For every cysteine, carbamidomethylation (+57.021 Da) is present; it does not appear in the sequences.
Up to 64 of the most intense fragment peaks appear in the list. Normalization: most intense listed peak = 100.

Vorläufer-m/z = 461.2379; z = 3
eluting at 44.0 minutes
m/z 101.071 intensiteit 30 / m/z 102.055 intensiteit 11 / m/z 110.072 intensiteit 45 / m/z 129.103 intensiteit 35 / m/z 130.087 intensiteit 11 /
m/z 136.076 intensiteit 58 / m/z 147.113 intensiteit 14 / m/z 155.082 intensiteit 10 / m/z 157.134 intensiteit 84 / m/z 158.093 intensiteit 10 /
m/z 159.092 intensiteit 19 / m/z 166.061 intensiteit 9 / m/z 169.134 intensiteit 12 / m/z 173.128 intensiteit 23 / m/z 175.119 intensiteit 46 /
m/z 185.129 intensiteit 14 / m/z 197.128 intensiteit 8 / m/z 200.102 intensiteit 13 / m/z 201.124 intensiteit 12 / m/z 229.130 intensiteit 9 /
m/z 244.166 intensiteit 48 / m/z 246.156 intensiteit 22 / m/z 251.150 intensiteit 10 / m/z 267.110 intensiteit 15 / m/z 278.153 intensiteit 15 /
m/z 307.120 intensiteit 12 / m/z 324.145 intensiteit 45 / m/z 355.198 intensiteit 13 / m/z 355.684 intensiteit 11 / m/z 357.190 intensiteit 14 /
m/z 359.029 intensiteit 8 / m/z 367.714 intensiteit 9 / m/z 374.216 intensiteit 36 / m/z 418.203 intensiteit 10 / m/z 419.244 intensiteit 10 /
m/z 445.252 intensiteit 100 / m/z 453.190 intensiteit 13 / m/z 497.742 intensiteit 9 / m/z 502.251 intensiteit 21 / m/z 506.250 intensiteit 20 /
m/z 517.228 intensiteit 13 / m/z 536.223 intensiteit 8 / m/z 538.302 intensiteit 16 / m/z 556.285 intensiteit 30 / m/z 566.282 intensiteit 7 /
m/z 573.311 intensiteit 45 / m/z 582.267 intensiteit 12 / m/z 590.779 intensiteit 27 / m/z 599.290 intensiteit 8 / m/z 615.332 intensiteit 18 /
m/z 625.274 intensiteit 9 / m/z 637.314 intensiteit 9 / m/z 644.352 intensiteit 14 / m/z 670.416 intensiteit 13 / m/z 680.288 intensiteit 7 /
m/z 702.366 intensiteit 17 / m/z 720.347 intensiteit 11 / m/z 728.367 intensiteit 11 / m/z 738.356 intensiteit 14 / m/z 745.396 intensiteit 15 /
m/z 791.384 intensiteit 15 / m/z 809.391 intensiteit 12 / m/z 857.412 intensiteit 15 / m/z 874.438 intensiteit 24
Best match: ALWHETAQAQAR
ID confidence: 99%
Modified residues: none; Calculated mass: 1380.6898 Da; Precursor mass error: +1.5 ppm; Share of listed intensity explained: 63%; Bonds covered: 10 of 11; Source protein: human endogenous retrovirus K endopeptidase (gag, Q61213); Taxon: Mus musculus; Neutral mass: 1380.692 Da
Peak annotations:
mz,ion
101.071,immonium Q
102.055,immonium E
110.072,immonium H
157.134,a2
158.093,y1-NH3
159.092,immonium W
175.119,y1
185.129,b2
200.102,internal AQ
229.130,y2-NH3
246.156,y2
267.110,internal HE
324.145,internal WH
357.190,y3-NH3
374.216,y3
445.252,y4
453.190,internal WHE
497.742,y9-NH3^2
506.250,y9^2
556.285,y5-NH3
573.311,y5
590.779,y10-NH3^2
599.290,y10^2
637.314,b5
644.352,y6
720.347,b6-H2O
728.367,y7-NH3
738.356,b6
745.396,y7
791.384,b7-H2O
809.391,b7
857.412,y8-NH3
874.438,y8

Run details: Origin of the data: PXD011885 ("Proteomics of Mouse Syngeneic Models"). Sample from Mus musculus. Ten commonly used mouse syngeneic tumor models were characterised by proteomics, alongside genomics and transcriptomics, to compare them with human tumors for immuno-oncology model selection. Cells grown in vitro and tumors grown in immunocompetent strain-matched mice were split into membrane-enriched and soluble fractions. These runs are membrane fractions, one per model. Recorded for this sample: strain: EMT6; tumor type: breast cancer; extract: membrane-enriched fraction. The protease used was trypsin. Mass spectrometer Q Exactive, fragmentation HCD.